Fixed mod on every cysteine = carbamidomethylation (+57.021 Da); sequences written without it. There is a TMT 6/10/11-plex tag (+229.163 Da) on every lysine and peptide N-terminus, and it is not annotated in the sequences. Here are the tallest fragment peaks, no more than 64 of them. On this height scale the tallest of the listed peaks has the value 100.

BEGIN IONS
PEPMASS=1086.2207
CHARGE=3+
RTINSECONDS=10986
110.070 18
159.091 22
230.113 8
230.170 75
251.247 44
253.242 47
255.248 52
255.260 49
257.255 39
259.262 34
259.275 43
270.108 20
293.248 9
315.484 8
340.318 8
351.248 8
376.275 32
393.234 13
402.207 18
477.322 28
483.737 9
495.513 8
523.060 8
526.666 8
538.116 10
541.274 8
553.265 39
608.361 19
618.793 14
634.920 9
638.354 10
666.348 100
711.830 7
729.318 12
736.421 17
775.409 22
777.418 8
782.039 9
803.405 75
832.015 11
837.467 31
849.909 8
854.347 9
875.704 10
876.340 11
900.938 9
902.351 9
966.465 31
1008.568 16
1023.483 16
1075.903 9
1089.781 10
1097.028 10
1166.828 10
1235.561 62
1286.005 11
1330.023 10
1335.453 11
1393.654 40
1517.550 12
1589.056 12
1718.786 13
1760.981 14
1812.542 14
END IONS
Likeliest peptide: YCLHYGPDWLITSGLEDGITQMTK
Est. probability: 0.99
Modified residues: only the fixed ones
Molecular formula: C141[13C]8H228N32[15N]2O43S2
Monoisotopic mass: 3255.6350 Da
Bonds covered: 12 of 23
Species: Mytilus galloprovincialis
Precursor neutral mass: 3255.640 Da
Marked peaks: {"immonium H": 110.070, "immonium W": 159.091, "cleaved tag": 230.170, "GPD internal": 270.108, "y1": 376.275, "b1": 393.234, "b4++": 402.207, "y2": 477.322, "b5++": 483.737, "b2": 553.265, "y3": 608.361, "a3": 638.354, "b3": 666.348, "y4": 736.421, "a4": 775.409, "b4": 803.405, "y5": 837.467, "b5": 966.465, "b6": 1023.483, "b8": 1235.561}

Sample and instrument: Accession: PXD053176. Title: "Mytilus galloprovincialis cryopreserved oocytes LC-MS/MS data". The analysed material came from Mytilus galloprovincialis. Conditions of this sample: material: oocytes; multiplexed conditions: seawater control, DMSO 1.5 M, ethylene glycol 1.5 M, each cryoprotectant with flash freezing or monitored slow freezing; fraction: 6. Protein digestion was performed with trypsin. These spectra were measured on LTQ Orbitrap Elite.